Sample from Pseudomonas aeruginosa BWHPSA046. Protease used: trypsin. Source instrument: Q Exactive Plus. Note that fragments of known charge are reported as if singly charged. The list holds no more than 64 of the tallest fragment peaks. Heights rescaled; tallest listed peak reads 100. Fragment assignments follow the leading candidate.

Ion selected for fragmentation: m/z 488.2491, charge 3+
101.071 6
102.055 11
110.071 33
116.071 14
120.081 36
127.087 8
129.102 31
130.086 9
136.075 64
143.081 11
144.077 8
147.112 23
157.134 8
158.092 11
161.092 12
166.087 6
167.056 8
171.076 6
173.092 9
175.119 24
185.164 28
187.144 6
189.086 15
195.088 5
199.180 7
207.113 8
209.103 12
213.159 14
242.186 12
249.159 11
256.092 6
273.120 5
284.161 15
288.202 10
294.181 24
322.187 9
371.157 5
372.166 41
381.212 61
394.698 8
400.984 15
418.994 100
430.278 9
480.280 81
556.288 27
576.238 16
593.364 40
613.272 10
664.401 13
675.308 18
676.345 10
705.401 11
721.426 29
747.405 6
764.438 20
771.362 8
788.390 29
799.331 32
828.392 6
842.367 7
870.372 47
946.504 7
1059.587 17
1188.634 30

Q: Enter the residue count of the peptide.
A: The peptide has 14 residues.

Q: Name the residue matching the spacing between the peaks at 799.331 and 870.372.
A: Delta = 71.041; match: alanine (A) (residue mass 71.037).

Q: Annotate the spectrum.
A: 102.055: Imm-E; 110.071: Imm-H; 120.081: Imm-F; 129.102: y(1)-H2O; 130.086: y(1)-NH3; 136.075: Imm-Y; 147.112: y(1); 185.164: internal IV-CO; 207.113: a(2); 209.103: internal AH; 213.159: internal IV; 294.181: y(2); 371.157: internal PGSE; 372.166: b(3); 381.212: y(3); 480.280: y(4); 593.364: y(5); 613.272: b(6); 664.401: y(6); 721.426: y(7); 799.331: b(8); 870.372: b(9)

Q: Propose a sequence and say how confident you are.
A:
  YAHPGSEGAIVSFK: very strong, 99%

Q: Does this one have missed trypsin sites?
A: Missed cleavages: none.

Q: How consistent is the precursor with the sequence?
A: Compared with the calculated m/z (488.2490), the error amounts to +0.2 ppm.

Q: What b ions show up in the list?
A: b3, b6, b8 and b9.

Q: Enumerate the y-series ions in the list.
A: y1, y2, y3, y4, y5, y6 and y7.